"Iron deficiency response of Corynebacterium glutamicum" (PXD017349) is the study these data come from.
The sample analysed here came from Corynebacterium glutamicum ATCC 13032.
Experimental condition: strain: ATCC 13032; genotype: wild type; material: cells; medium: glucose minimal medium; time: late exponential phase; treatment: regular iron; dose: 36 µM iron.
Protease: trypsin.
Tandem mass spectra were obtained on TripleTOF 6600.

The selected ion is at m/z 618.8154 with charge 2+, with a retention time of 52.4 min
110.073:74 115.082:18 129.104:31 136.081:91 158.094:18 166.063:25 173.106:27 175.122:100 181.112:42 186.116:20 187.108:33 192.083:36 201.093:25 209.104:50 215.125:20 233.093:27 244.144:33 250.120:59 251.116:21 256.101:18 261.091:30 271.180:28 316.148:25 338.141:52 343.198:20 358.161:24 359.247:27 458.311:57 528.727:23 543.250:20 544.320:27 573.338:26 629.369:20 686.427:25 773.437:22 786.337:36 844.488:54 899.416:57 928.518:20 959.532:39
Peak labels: y1 175.122, y3 359.247, y4 458.311, y5 573.338, y6 686.427, y7 773.437, y8 844.488, y9 959.532, y1-NH3 158.094, y2-NH3 271.180, b2-NH3 261.091, a2 250.120
Suggested sequence: NYDASIDVAIR, 0.99
Calculated monoisotopic mass: 1235.6146 Da | Error: +1.3 ppm | Backbone bonds with an ion: 8 of 10 | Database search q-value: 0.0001 | Protein's organism: Corynebacterium glutamicum | Observed mass: 1235.616 Da